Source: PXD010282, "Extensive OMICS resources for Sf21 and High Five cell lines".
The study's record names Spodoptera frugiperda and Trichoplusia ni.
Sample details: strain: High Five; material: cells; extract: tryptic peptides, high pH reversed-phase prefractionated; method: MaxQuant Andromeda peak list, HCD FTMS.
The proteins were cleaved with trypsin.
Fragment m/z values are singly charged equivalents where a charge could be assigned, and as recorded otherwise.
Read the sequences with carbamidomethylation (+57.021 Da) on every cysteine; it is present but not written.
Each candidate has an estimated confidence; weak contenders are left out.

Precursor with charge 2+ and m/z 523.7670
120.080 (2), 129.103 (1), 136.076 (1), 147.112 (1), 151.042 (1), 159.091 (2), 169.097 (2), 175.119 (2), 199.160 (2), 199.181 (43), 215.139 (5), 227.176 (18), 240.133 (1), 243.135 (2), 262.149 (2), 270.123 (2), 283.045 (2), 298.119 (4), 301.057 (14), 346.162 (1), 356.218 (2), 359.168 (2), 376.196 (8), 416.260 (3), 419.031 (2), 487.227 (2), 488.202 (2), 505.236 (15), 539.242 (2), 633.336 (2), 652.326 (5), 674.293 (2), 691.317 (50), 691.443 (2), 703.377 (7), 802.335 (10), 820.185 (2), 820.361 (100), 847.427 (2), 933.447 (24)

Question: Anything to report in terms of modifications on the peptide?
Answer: Negative.

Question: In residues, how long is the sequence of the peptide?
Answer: Number of residues: 8.

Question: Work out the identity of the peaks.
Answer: y1 at 175.12; y2 at 262.15; y3 at 376.20; y4 at 505.24; y5 at 691.32; y5^2 at 346.16; y6 at 820.36; y7 at 933.45; b2 at 227.18; b3 at 356.22; y3-17 at 359.17; y4-18 at 487.23; y5-17 at 674.29; a2 at 199.18; int. LE-28 at 215.14; int. LE at 243.14; W immonium at 159.09

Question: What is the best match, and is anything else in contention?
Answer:
* LLEWENSR, 0.99